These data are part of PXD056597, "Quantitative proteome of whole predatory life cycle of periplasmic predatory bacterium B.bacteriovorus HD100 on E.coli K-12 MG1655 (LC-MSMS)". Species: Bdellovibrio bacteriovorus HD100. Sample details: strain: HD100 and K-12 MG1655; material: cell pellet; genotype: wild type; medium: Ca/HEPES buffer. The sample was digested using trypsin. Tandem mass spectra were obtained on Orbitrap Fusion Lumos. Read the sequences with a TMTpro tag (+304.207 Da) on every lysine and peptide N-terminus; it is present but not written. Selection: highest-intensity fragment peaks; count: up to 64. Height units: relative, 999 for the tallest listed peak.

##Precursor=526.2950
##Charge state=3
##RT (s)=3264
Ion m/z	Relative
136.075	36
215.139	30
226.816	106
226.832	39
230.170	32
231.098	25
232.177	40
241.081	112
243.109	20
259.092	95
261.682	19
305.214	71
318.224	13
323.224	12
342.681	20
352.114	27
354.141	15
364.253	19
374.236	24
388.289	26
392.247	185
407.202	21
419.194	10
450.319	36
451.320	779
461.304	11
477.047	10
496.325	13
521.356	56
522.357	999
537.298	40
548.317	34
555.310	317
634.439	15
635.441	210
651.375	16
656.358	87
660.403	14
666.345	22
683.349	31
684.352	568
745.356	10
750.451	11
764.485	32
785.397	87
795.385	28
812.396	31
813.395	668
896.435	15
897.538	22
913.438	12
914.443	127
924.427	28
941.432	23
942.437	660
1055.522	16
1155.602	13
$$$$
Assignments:
- 451.32: y1
- 522.36: y2
- 261.68: y2²⁺
- 635.44: y3
- 318.22: y3²⁺
- 764.49: y4
- 392.25: b1
- 555.31: b2
- 684.35: b3
- 813.40: b4
- 942.44: b5
- 1055.52: b6
- 374.24: y4-NH3²⁺
- 537.30: b2-H2O
- 666.35: b3-H2O
- 795.39: b4-H2O
- 924.43: b5-H2O
- 364.25: a1
- 656.36: a3
- 785.40: a4
- 914.44: a5
- 231.10: internal EE-CO
- 241.08: internal EE-H2O
- 259.09: internal EE
- 136.08: immonium Y
- 305.21: cleaved tag
Top candidate: SYEEELAK (firm)
Modified residues: only the fixed ones | Elemental formula: C58[13C]14H115N11[15N]4O23 | Share of listed intensity explained: 87% | Protein's organism: Escherichia coli